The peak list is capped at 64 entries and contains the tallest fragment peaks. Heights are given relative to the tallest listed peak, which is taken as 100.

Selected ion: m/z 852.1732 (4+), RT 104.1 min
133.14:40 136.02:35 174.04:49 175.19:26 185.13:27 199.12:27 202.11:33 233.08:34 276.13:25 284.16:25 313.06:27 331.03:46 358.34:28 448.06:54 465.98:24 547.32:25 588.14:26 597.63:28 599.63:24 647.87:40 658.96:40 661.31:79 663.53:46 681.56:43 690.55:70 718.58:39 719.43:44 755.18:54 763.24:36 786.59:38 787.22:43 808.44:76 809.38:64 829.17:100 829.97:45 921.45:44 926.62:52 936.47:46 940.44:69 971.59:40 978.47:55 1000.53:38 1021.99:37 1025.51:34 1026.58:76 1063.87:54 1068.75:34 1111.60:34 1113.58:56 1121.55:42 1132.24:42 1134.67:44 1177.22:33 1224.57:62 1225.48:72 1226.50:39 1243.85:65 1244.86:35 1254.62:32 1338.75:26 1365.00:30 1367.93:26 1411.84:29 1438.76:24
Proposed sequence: NSEFQVHEIVSHFLYTHLCAEIFNVATTR
Assignment confidence: near certain, 99%
Competing matches: none
PTMs: none; Error: +0.7 ppm; Bonds covered: 13 of 28; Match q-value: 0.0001; Protein: Arachidonate 12-lipoxygenase, 12R type S homeolog (alox12b.S, Q5FWK8)
Matched peaks: 136.02 (Y immonium), 174.04 (a2), 185.13 (b2-NH3), 202.11 (b2), 276.13 (y2), 313.06 (b3-H2O), 331.03 (b3), 448.06 (y4), 547.32 (y5), 588.14 (b5-H2O), 661.31 (y6), 690.55 (b17+++), 808.44 (y7), 829.17 (b21+++), 921.45 (y8), 926.62 (y16++), 1068.75 (y18++), 1121.55 (y10), 1224.57 (y11)

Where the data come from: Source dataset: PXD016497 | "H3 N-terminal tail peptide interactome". The sample material stems from Xenopus laevis. Digestion of the proteins employed trypsin. Fragmentation: HCD; instrument: Orbitrap Fusion. Low-resolution MS/MS; allow 0.5 m/z on fragment masses.